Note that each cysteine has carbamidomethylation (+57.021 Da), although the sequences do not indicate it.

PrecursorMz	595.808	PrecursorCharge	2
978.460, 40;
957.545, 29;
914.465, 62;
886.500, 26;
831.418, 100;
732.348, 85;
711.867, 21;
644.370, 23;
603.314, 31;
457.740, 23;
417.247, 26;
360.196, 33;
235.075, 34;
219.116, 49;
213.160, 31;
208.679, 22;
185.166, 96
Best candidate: LVM(ox)VEADLER
How sure: firm
PTMs: oxidation on M3
Theoretical neutral mass: 1189.6013 Da
Protein: Tropomyosin (RvY_05755, A0A1D1UW61)
Protein positions: 188-197
Species: Ramazzottius varieornatus
Observed mass: 1189.601 Da
Marked peaks:
mz,ion
185.166,a2
213.160,b2
360.196,b3
417.247,y3
603.314,y5
732.348,y6
831.418,y7
914.465,y8-CH4SO
978.460,y8

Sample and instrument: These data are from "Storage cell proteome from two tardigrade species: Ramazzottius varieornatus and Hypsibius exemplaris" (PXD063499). Organisms in this study: Ramazzottius varieornatus and Hypsibius exemplaris. The sample: material: storage cells; treatment: starved 48 h. The digest was prepared with trypsin. Mass spectrometer Orbitrap Exploris 480, fragmentation HCD.